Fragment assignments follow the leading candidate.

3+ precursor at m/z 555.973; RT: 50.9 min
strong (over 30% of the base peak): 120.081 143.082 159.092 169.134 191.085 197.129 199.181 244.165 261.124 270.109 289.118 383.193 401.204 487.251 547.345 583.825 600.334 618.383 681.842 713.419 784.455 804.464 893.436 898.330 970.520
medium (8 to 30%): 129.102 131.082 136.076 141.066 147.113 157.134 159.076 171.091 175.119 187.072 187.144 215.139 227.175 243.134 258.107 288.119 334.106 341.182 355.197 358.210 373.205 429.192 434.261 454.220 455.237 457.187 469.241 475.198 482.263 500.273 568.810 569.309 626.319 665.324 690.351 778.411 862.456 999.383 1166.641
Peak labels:
y1 +K: 147.113
y2 +P: 244.165
y3 +N: 358.210
y4 +E: 487.251
y5 +L: 600.334
y6 +L: 713.419
y7 +A: 784.455
y9 +GE: 970.520
y11 +PV: 1166.641
y11(2+): 583.825
b2 +GT: 159.076
b3 +E: 288.119
b4 +I: 401.204
b5 +V: 500.273
y1-H2O: 129.102
y3-NH3: 341.182
y4-H2O: 469.241
b2-H2O: 141.066
b3-H2O: 270.109
b4-H2O: 383.193
b5-H2O: 482.263
a2: 131.082
a4: 373.205
GEA internal: 258.107
Leading candidate: GTEIVPVGEALLENPK, 99%
Mods: none | Theoretical neutral mass: 1664.8985 Da | Backbone bonds with an ion: 12 of 15 | Order not shown by the fragments: G1-T2, P6-V7, G8-E9

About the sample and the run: Source species: Homo sapiens. How were the ions fragmented? By HCD.